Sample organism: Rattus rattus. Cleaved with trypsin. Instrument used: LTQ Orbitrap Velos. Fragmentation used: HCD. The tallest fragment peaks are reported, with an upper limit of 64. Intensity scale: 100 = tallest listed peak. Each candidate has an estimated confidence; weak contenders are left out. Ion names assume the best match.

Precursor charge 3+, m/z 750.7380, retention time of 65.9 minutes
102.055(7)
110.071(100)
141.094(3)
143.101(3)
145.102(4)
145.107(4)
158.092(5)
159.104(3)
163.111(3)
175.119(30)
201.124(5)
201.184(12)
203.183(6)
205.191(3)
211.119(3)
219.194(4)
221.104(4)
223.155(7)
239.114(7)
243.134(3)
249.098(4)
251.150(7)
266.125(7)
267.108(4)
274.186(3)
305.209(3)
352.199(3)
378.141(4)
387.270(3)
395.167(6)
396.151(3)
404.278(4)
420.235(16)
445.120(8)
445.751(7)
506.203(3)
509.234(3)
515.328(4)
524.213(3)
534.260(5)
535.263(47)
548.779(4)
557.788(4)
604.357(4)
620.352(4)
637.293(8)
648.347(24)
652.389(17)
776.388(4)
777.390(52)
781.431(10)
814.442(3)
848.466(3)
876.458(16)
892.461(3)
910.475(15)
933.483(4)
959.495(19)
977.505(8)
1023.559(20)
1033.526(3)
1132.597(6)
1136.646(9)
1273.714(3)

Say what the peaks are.
175.12 is y1, 274.19 is y2, 387.27 is y3, 515.33 is y4, 652.39 is y5, 781.43 is y6, 910.48 is y7, 1023.56 is y8, 1136.65 is y9, 1273.71 is y10, 420.24 is b1, 535.26 is b2, 648.35 is b3, 777.39 is b4, 876.46 is b5, 977.51 is b6, 557.79 is b7²⁺, 158.09 is y1-NH3, 892.46 is y7-H2O, 959.50 is b6-H2O, 548.78 is b7-H2O²⁺, 620.35 is a3, 848.47 is a5, 201.12 is int(VT), 211.12 is int(TH-CO), 221.10 is int(TH-H2O), 223.16 is int(HL-CO), 239.11 is int(TH), 243.13 is int(LE), 249.10 is int(EH-H2O), 251.15 is int(HL), 266.13 is int(HQ), 267.11 is int(EH), 352.20 is int(THL), 378.14 is int(EEH-H2O), 395.17 is int(EHQ), 396.15 is int(EEH), 509.23 is int(IEEH), 524.21 is int(EEHQ), 102.06 is immonium E, 110.07 is immonium H, 305.21 is cleaved tag

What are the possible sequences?
(itraq8)-DDLEVTHLIEEHQLVR
Conf.: confident, 99%